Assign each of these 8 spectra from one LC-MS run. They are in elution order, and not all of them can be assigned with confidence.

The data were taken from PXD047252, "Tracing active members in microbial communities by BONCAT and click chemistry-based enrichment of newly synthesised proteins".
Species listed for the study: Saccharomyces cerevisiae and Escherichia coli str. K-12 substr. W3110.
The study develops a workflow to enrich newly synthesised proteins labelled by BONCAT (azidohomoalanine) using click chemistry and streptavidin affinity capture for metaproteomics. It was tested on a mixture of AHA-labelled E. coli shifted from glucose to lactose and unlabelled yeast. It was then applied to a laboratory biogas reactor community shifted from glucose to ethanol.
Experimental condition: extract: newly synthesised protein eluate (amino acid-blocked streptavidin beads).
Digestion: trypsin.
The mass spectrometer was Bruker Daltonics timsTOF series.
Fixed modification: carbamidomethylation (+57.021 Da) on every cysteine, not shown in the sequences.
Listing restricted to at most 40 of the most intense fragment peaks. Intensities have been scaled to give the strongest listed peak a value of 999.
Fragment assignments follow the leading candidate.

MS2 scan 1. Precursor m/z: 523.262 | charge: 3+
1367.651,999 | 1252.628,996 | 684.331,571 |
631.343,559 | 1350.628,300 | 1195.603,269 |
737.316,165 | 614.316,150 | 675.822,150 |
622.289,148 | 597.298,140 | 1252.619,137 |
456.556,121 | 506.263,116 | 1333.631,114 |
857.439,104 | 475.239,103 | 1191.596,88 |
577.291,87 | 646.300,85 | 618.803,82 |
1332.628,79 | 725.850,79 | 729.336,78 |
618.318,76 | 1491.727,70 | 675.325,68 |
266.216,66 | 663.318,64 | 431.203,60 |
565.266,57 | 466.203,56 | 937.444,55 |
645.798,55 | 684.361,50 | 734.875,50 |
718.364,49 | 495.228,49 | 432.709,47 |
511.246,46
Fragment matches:
  631.343 y5
  506.263 y8²⁺ +HKD
  1195.603 y10 +PS
  1252.628 y11 +G
  1367.651 y12 +D
  684.331 y12²⁺
  456.556 y12³⁺
  937.444 b9
  614.316 y5-NH3
  729.336 y6-NH3
  857.439 y7-NH3
  1350.628 y12-NH3
  675.325 y12-H2O²⁺
  675.822 y12-NH3²⁺
Peptide candidates:
1) TVDGPSHKDWRGGR | 0.90
Molecular formula: C66H102N24O21
Calculated monoisotopic mass: 1566.7651 Da

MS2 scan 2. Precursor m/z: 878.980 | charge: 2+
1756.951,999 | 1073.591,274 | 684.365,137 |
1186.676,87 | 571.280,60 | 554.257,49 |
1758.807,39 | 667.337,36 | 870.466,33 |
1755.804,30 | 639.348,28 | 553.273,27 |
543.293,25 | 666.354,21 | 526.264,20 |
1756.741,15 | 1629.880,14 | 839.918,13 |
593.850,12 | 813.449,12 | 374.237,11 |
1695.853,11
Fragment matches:
  374.237 y4
  1073.591 y12
  1186.676 y13 +I
  571.280 b6
  684.365 b7 +I
  553.273 b6-H2O
  554.257 b6-NH3
  666.354 b7-H2O
  667.337 b7-NH3
  870.466 parent-NH3²⁺
  1756.951 parent
Peptide candidates:
1) GASQNIIPSSTGAAKAVGK | 0.60

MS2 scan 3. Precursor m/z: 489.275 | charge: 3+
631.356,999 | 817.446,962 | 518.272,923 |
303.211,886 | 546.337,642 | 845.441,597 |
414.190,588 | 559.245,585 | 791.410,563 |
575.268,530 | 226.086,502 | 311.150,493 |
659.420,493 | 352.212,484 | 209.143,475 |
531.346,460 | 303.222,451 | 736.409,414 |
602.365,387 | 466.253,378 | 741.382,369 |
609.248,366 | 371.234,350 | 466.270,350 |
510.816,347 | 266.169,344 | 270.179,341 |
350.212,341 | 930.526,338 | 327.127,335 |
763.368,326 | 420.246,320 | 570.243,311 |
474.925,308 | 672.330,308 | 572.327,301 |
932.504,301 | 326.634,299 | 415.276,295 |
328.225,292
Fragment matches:
  303.211 y2 +KR
  602.365 y5 +IAD
  817.446 y7 +SQ
  930.526 y8 +I
  518.272 b5-H2O
  631.356 b6-H2O
  270.179 internal-GLV
Peptide candidates:
1) EGLVHISQIADKR | 0.90
Molecular formula: C63H108N20O20
Calculated monoisotopic mass: 1464.8049 Da
Protein: Polyribonucleotide nucleotidyltransferase (pnp, Q8X9M3)

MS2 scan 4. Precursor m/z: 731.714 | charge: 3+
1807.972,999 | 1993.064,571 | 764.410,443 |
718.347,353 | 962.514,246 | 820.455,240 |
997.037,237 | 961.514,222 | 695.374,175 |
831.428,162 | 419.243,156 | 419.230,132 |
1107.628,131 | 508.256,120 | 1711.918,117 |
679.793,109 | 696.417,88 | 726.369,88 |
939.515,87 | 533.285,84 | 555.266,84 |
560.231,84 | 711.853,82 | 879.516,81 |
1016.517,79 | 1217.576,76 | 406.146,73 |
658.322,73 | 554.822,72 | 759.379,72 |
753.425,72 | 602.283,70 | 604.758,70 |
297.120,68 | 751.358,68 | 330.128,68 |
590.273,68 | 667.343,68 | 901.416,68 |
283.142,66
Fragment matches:
  1107.628 y10
  695.374 y13²⁺ +PGQ
  820.455 y15²⁺ +LH
  1807.972 y17 +PA
  961.514 y18²⁺ +N
  1993.064 y19 +A
  997.037 y19²⁺
  667.343 b7
  658.322 b14²⁺
  283.142 internal-ANP
  419.230 internal-AAIY
  419.243 internal-PALH
Peptide candidates:
1) AEANPALHPGQSAAIYLKGER | 0.90
Molecular formula: C96H153N29O30
Calculated monoisotopic mass: 2192.1338 Da
Protein: Phenylalanine--tRNA ligase beta subunit (pheT, Q8XE32)

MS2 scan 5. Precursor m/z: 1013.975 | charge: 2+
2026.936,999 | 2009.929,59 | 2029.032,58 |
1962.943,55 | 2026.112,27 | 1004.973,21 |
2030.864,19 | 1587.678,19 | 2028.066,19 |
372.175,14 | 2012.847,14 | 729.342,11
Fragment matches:
  372.175 b3 +EIE
  729.342 b6 +LED
  1004.973 parent-H2O²⁺
  2026.936 parent
Peptide candidates:
1) EIELEDKFENM(+15.99)GAQMVK | 0.30
2) EIELEDKFENMGAQM(+15.99)VK | 0.25
These differ only in where the modification sits.

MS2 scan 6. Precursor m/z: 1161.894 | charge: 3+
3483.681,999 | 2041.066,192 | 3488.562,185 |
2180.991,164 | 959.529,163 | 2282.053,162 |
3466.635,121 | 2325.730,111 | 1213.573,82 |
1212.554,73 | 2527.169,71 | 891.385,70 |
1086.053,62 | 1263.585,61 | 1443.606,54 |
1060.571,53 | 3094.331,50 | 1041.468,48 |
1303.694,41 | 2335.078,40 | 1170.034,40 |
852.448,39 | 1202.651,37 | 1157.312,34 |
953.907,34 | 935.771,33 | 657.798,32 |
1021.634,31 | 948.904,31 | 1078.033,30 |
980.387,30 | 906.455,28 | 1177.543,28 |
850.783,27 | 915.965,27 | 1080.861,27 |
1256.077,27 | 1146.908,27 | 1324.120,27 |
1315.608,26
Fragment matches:
  959.529 y8
  1060.571 y9 +T
  1202.651 y11 +AA
  1303.694 y12 +T
  915.965 y18²⁺
  2041.066 y20 +PI
  657.798 b12²⁺
  1443.606 b13 +E
  1041.468 b20²⁺
  2180.991 b21 +V
  2282.053 b22 +T
  1212.554 b24²⁺ +AA
  2335.078 b23-H2O
  3483.681 parent
Peptide candidates:
1) AVM(+15.99)DDHTCAVVVEPIQGEGGVTAATPEFLQGLR | 0.90
Molecular formula: C149H239N41O51S2
Calculated monoisotopic mass: 3482.6810 Da
Protein: Acetylornithine/succinyldiaminopimelate aminotransferase (argD, Q8X4S6)

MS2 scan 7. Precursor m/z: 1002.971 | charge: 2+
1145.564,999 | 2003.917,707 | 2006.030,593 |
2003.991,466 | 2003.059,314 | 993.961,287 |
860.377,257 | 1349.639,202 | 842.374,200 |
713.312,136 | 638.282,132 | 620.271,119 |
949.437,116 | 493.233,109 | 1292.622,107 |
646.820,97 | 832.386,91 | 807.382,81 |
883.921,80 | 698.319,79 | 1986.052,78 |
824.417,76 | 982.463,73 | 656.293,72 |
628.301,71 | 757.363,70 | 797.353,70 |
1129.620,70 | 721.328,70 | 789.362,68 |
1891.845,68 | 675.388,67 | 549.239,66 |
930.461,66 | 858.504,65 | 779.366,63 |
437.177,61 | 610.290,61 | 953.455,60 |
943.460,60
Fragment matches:
  549.239 y4
  620.271 y5 +A
  721.328 y6 +T
  949.437 y8 +DL
  1145.564 y10 +PV
  1292.622 y11 +F
  646.820 y11²⁺
  1349.639 y12 +G
  807.382 y14²⁺ +TY
  1891.845 y16 +YD
  493.233 b4
  656.293 b5 +Y
  713.312 b6 +G
  860.377 b7 +F
  638.282 b5-H2O
  842.374 b7-H2O
  832.386 a7
  993.961 parent-H2O²⁺
Peptide candidates:
1) LYDTYGFPVDLTADVCR | 0.99
Molecular formula: C90H133N21O29S
Calculated monoisotopic mass: 2003.9299 Da
Protein: Alanine--tRNA ligase (alaS, Q8X3W8)

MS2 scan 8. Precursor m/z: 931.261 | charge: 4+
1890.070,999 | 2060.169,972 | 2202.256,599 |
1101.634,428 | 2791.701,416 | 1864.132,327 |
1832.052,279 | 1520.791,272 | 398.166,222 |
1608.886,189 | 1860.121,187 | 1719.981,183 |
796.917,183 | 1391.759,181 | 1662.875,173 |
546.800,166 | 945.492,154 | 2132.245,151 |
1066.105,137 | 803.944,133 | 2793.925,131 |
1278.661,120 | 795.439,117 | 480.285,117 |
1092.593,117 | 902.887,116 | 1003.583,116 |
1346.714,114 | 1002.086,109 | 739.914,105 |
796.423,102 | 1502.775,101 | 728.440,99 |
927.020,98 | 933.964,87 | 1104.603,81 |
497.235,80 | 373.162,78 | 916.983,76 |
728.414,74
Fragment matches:
  739.914 y13²⁺
  803.944 y14²⁺ +Q
  1719.981 y15 +I
  1890.070 y17 +GI
  1002.086 y18²⁺ +I
  2060.169 y19 +G
  1066.105 y20²⁺ +A
  2202.256 y21 +A
  1101.634 y21²⁺
  480.285 b5
  1092.593 b10
  546.800 b10²⁺
  1278.661 b12 +AD
  1391.759 b13 +L
  1520.791 b14 +E
  796.423 b15²⁺ +A
  1662.875 b16 +A
  916.983 b18²⁺ +GI
  945.492 b19²⁺ +G
  795.439 y14-NH3²⁺
  1502.775 b14-H2O
  927.020 parent-NH3⁴⁺
Peptide candidates:
1) (-17.03)-QIALALRDEVADLEAAGIGIIQIDEPALREGLPLR | 0.90
Molecular formula: C165H277N45O52
Calculated monoisotopic mass: 3721.0414 Da
Protein: 5-methyltetrahydropteroyltriglutamate--homocysteine methyltransferase (metE, Q8X8L5)